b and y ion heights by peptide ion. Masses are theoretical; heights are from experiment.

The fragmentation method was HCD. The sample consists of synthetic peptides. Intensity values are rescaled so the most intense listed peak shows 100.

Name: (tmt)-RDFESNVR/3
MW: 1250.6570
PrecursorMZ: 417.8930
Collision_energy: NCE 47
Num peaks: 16
175.119 100 y1
193.639 33 b1++
251.153 57 b2++
274.187 19 y2
324.687 5 b3++
386.271 8 b1
388.230 15 y3
389.208 24 b4++
432.724 9 b5++
475.262 43 y4
489.746 7 b6++
501.298 5 b2
604.305 12 y5
751.373 11 y6
777.409 2 b4
866.400 7 y7

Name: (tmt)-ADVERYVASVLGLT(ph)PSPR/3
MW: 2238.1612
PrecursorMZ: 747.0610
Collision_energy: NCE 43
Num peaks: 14
175.119 37 y1
272.172 45 y2
301.207 13 b1
400.727 30 b5++
416.234 53 b2
456.257 100 y4
515.303 20 b3
567.311 11 b8++
610.827 46 b9++
644.345 19 b4
660.361 36 b10++
716.904 21 b11++
745.414 60 b12++
801.956 14 b13++

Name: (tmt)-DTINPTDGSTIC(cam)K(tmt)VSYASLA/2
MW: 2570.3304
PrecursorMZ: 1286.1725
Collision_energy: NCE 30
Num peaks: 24
345.197 24 b1
446.245 18 b2
559.329 38 b3
673.372 81 b4
770.425 4 b5
871.472 9 b6
931.490 23 b13++
949.990 7 y16++
981.024 55 b14++
986.499 100 b7
1024.540 28 b15++
1067.630 6 y8
1106.072 42 b16++
1130.553 5 b9
1141.591 65 b17++
1185.107 65 b18++
1227.661 26 y9
1231.600 5 b10
1241.649 61 b19++
1340.745 3 y10
1344.684 7 b11
1585.846 40 y13
1801.920 4 y15
1898.973 14 y16

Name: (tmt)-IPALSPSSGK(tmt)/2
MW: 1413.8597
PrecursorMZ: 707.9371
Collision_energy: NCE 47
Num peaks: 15
343.254 100 b1
352.711 2 y5++
376.276 22 y1
433.297 23 y2
440.307 8 b2
511.344 13 b3
520.329 22 y3
607.361 15 y4
624.428 4 b4
704.414 41 y5
711.460 1 b5
791.446 12 y6
904.530 2 y7
975.567 1 y8
1072.620 4 y9

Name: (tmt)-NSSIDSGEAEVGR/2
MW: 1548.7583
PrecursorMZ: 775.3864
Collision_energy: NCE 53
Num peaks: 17
175.119 100 y1
232.140 30 y2
331.209 60 y3
344.213 68 b1
431.245 44 b2
460.251 6 y4
518.277 66 b3
531.289 23 y5
631.361 17 b4
660.331 2 y6
717.353 3 y7
746.388 42 b5
804.385 21 y8
833.420 9 b6
890.442 16 b7
919.412 3 y9
1019.484 8 b8

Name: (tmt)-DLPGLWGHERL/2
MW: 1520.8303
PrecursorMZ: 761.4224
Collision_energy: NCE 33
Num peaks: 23
132.102 2 y1
288.203 20 y2
345.197 100 b1
417.246 6 y3
458.281 72 b2
532.785 7 y9++
553.303 9 b8++
554.305 3 y4
555.334 4 b3
589.327 4 y10++
611.326 11 y5
612.355 8 b4
617.825 10 b9++
725.440 21 b5
797.405 11 y6
910.489 5 y7
911.519 9 b6
967.511 6 y8
968.540 14 b7
1064.564 79 y9
1105.599 3 b8
1177.648 36 y10
1234.642 10 b9

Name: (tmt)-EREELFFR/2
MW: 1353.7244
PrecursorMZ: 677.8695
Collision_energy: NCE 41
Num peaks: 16
175.119 100 y1
322.187 7 y2
359.213 21 b1
387.203 40 b4++
443.745 13 b5++
469.256 6 y3
498.767 19 y7++
515.314 5 b2
517.279 18 b6++
582.340 35 y4
590.814 8 b7++
711.382 24 y5
773.399 23 b4
840.425 23 y6
886.483 15 b5
1033.552 17 b6

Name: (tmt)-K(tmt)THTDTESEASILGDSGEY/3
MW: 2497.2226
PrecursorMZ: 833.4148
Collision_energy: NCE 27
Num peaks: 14
182.081 15 y1
521.308 12 b5++
587.428 4 b1
627.226 4 y6
636.353 15 b7++
679.869 8 b8++
740.310 8 y7
744.391 31 b9++
779.909 42 b10++
823.425 100 b11++
879.967 31 b12++
936.509 19 b13++
965.020 8 b14++
1022.534 12 b15++

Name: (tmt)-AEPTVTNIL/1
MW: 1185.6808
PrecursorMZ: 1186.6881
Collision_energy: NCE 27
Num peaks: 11
301.207 10 b1
430.250 98 b2
460.277 3 y4
527.303 6 b3
628.350 31 b4
727.419 83 b5
757.445 32 y7
828.466 43 b6
886.488 5 y8
942.509 71 b7
1055.593 100 b8

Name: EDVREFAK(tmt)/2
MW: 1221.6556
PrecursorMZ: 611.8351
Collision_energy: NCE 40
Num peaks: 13
245.077 10 b2
315.148 1 b5++
344.145 1 b3
376.276 37 y1
440.266 5 y5++
447.313 20 y2
489.800 100 y6++
500.246 3 b4
547.314 6 y7++
594.381 16 y3
723.424 19 y4
776.357 2 b6
847.394 3 b7

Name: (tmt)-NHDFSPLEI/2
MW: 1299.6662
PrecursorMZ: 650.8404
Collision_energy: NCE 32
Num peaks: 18
132.102 8 y1
261.145 11 y2
344.213 5 b1
372.187 18 b4++
374.229 3 y3
415.703 82 b5++
464.230 58 b6++
471.281 27 y4
481.272 11 b2
520.772 41 b7++
558.313 5 y5
585.293 33 b8++
596.299 41 b3
743.367 36 b4
830.399 100 b5
927.452 2 b6
1040.536 15 b7
1169.579 5 b8

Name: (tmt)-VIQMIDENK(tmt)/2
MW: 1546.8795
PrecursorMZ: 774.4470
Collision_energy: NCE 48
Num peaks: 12
329.239 100 b1
376.276 17 y1
442.323 40 b2
490.319 13 y2
570.381 47 b3
619.361 11 y3
701.422 10 b4
734.388 7 y4
814.506 1 b5
847.472 3 y5
929.533 4 b6
978.513 2 y6